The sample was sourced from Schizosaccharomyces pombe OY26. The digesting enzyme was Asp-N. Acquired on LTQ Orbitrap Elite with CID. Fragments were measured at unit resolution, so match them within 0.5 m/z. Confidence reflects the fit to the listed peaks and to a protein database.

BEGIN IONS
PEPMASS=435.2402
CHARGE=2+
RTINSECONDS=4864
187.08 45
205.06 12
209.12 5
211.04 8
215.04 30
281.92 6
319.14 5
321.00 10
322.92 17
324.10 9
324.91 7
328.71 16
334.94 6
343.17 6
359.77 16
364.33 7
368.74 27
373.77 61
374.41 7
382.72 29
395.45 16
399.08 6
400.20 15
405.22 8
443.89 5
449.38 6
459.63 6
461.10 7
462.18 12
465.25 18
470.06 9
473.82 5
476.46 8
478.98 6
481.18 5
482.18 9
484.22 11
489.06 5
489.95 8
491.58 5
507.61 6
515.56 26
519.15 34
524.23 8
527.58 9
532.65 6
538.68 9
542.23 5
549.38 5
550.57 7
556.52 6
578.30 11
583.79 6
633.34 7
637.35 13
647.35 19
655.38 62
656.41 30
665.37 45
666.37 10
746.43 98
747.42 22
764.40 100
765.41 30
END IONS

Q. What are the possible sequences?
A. {"DVLHISVS": "99%"}

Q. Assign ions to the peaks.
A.
m/z 764.40: b(7)
m/z 746.43: b(7)-H2O
m/z 655.38: y(6)
m/z 187.08: a(2)
m/z 665.37: b(6)
m/z 765.41: b(7) M+1
m/z 656.41: y(6) M+1
m/z 215.04: b(2)
m/z 747.42: b(7)-H2O M+1
m/z 647.35: b(6)-H2O
m/z 465.25: b(4)
m/z 637.35: y(6)-H2O or a(6)
m/z 205.06: y(2)
m/z 578.30: b(5)
m/z 666.37: b(6) M+1
m/z 524.23: y(5)-H2O
m/z 405.22: y(4)
m/z 542.23: y(5)

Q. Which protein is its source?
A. 26S proteasome regulatory subunit rpn2 (rpn2, O74762), residues 584 to 591.